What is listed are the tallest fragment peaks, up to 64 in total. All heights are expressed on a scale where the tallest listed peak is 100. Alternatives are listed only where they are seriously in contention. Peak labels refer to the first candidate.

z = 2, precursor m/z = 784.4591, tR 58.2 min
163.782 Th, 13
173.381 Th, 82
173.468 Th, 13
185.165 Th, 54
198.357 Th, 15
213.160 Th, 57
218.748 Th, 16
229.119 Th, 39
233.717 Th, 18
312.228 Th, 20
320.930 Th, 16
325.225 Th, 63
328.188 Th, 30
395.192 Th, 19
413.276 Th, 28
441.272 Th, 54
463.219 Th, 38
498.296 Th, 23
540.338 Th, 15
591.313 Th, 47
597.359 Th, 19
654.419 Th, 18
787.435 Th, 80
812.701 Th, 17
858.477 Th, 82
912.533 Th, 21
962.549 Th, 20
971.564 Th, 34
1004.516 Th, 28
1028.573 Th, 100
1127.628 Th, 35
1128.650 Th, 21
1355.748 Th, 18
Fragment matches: a2+ 185.165, b2+ 213.160, int. VE 229.119, b3+ 312.228, int. PVK 325.225, int. VVE 328.188, a4+ 413.276, b4+ 441.272, y4+ 463.219, b5+ 540.338, y5+ 591.313, b6+ 597.359, y7+ 787.435, y8+ 858.477, y9+ 971.564, y10+ 1028.573, y11+ 1127.628, y13+ 1355.748
Proposed sequence: LVVEVGIAPVKPAEF - 99%
Mods: none; Chemical formula: C75H122N16O20; Calculated mass: 1566.9021 Da; Error: +1.0 ppm; Intensity explained: 71%; Backbone bonds with an ion: 9 of 14; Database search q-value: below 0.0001; Protein's organism: Ferrimicrobium acidiphilum; Measured neutral mass: 1566.904 Da; Specificity: one end was not made by the enzyme; Order not fixed by the main ion series: L1-V2, P9-V10, P12-F15

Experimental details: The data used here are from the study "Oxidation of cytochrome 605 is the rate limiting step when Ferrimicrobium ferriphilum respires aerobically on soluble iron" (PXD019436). Sample source (organism): Ferrimicrobium acidiphilum DSM 19497. Experimental condition: strain: DSM 19497; material: cells. The proteins had been digested by trypsin. Recorded with HCD fragmentation (instrument: Orbitrap Fusion).